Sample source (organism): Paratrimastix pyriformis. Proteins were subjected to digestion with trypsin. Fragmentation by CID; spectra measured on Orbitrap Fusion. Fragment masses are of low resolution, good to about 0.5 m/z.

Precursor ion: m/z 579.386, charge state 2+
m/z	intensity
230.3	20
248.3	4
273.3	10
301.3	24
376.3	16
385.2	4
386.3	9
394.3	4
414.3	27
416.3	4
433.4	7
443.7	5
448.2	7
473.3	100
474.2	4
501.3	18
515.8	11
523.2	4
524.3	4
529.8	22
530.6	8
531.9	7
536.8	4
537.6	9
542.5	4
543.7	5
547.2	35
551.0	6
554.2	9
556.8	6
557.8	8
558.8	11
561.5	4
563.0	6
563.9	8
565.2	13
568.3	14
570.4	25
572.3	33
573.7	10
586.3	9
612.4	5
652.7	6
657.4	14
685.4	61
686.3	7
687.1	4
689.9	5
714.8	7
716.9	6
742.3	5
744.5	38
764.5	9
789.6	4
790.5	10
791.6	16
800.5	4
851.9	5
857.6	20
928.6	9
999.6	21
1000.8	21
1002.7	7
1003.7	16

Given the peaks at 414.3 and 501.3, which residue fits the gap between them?
Measured gap 87.0 versus residue mass 87.0: a match to serine (S).

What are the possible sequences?
[+229.1629]-AISALPK[+229.1629]
Probability correct: 0.99

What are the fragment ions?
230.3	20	none
248.3	4	none
273.3	10	a1
301.3	24	b1
376.3	16	y1
385.2	4	none
386.3	9	a2
394.3	4	none
414.3	27	b2
416.3	4	none
433.4	7	none
443.7	5	none
448.2	7	none
473.3	100	y2 or a3
474.2	4	none
501.3	18	b3
515.8	11	none
523.2	4	none
524.3	4	none
529.8	22	none
530.6	8	none
531.9	7	none
536.8	4	none
537.6	9	none
542.5	4	none
543.7	5	none
547.2	35	none
551.0	6	none
554.2	9	none
556.8	6	none
557.8	8	none
558.8	11	none
561.5	4	none
563.0	6	none
563.9	8	none
565.2	13	none
568.3	14	y3-18
570.4	25	prec-18^2+
572.3	33	b4
573.7	10	none
586.3	9	y3
612.4	5	none
652.7	6	none
657.4	14	y4
685.4	61	b5
686.3	7	b5 iso1
687.1	4	none
689.9	5	none
714.8	7	none
716.9	6	none
742.3	5	none
744.5	38	y5
764.5	9	b6-18
789.6	4	none
790.5	10	none
791.6	16	none
800.5	4	none
851.9	5	none
857.6	20	y6
928.6	9	none
999.6	21	none
1000.8	21	none
1002.7	7	none
1003.7	16	none

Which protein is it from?
4Fe-4S dicluster domain-containing protein (PAPYR_4505, A0ABQ8UKW8), residues 97 to 103.